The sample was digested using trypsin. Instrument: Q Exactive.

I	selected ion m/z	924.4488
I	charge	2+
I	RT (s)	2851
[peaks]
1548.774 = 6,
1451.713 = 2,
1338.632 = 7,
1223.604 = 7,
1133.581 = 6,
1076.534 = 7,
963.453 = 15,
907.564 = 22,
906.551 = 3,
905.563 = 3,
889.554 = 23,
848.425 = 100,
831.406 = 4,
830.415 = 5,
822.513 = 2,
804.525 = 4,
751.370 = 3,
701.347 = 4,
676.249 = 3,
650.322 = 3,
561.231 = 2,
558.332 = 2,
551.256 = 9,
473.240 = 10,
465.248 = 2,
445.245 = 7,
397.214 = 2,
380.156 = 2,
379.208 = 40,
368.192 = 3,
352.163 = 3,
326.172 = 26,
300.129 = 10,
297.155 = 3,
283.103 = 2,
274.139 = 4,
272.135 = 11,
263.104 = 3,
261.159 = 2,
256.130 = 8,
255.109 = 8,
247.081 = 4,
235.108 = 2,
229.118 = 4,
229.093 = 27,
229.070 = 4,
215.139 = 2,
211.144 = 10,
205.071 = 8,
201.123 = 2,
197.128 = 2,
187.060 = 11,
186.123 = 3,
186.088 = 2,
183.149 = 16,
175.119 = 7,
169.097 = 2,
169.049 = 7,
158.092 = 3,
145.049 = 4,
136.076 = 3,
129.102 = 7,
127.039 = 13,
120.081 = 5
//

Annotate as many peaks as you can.
848.425 y8, 379.208 y3, 229.093 b3, 326.172 internal PLD, 183.149 internal PL-CO, 963.453 y9, 272.135 a4, 473.240 internal PLDF, 211.144 internal PL, 300.129 b4, 551.256 y5, 1076.534 y10, 1223.604 y11, 1338.632 y12, 175.119 y1, 1548.774 y14, 120.081 imm F, 830.415 y8-H2O, 701.347 internal PLDFID, 831.406 y8-NH3, 229.118 internal LD, 158.092 y1-NH3, 650.322 y6, 751.370 y7, 263.104 internal DF, 169.097 internal AP, 380.156 b5-NH3, 261.159 internal FI, 186.088 internal NA, 235.108 internal DF-CO, 283.103 b4-NH3, 1451.713 y13, 201.123 internal TV

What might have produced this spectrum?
{"GGNAPLDFIDPTVGDGFR": "99%"}

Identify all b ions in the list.
b3 and b4.